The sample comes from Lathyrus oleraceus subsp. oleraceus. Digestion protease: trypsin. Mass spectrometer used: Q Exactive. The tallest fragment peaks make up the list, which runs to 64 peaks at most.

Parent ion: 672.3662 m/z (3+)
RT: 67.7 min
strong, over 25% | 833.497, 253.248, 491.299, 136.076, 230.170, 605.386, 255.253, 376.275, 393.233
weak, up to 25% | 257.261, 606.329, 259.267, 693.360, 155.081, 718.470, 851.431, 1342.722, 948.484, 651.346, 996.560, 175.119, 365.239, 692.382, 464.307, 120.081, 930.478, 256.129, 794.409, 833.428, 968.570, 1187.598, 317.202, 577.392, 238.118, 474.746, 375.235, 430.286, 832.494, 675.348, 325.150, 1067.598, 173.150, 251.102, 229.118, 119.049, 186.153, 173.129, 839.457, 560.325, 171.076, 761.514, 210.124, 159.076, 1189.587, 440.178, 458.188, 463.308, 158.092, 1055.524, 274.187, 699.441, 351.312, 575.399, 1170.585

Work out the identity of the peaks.
376.275 y1
491.299 y2
606.329 y3
693.360 y4
794.409 y5
851.431 y6
948.484 y7
474.746 y7 2+
393.233 b1
605.386 b3
718.470 b4
833.497 b5
996.560 b6
1067.598 b7
675.348 y4-H2O
833.428 y6-H2O
930.478 y7-H2O
365.239 a1
464.307 a2
577.392 a3
968.570 a6
155.081 internal PG
159.076 internal GT
229.118 internal LD
238.118 internal PGT-H2O
256.129 internal PGT
458.188 internal PGTSN[+0.9840]
136.076 immonium Y
230.170 tag ion

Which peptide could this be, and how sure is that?
[+229.1629]-YVLLDYAPGTSN[+0.9840]DK[+229.1629] - 99%

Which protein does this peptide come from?
Albumin-2 (P08688, Pisum sativum), residues 27 to 40; number of other genes with the same peptide: 2.

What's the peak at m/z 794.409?
m/z 794.409, ion y5, the last 5 residues (TSNDK), charge 1+.

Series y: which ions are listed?
y1, y2, y3, y4, y5, y6 and y7.